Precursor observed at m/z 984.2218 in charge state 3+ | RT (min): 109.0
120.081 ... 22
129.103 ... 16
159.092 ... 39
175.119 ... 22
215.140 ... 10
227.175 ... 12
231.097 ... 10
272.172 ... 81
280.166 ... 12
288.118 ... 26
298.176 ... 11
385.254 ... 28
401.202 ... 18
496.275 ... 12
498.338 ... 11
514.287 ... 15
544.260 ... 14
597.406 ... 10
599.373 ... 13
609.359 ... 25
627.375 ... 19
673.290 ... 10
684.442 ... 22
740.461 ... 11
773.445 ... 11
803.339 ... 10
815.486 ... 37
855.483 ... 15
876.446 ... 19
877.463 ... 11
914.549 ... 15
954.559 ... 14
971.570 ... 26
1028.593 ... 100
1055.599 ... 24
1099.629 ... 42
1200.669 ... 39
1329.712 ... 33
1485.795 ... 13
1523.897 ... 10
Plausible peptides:
* TEGLLLLDVTPLSLGVETAGGVMSVLIPR	confident, 99%
Precursor error: -0.8 ppm
Matched intensity: 81%
Observed mass: 2949.644 Da
Order not fixed by the main ion series: T1-E2, P11-L14, G15-V16
Ions assigned: 175.119 (y1), 227.175 (internal-LL), 231.097 (b2), 272.172 (y2), 280.166 (internal-VTP-H2O), 288.118 (b3), 298.176 (internal-VTP), 385.254 (y3), 401.202 (b4), 496.275 (b5-H2O), 498.338 (y4), 514.287 (b5), 597.406 (y5), 599.373 (a6), 609.359 (b6-H2O), 627.375 (b6), 684.442 (y6), 740.461 (b7), 815.486 (y7), 855.483 (b8), 914.549 (y8), 954.559 (b9), 971.570 (y9), 1028.593 (y10), 1055.599 (b10), 1099.629 (y11), 1200.669 (y12), 1329.712 (y13), 1485.795 (y15)

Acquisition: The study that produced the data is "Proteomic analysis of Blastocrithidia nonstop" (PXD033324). Sample conditions: organism: Blastocrithidia nonstop; strain: p57; material: cells; extract: tryptic peptides (FASP). The proteins had been digested by trypsin. MS2 spectra: HCD, acquired on LTQ Orbitrap Elite.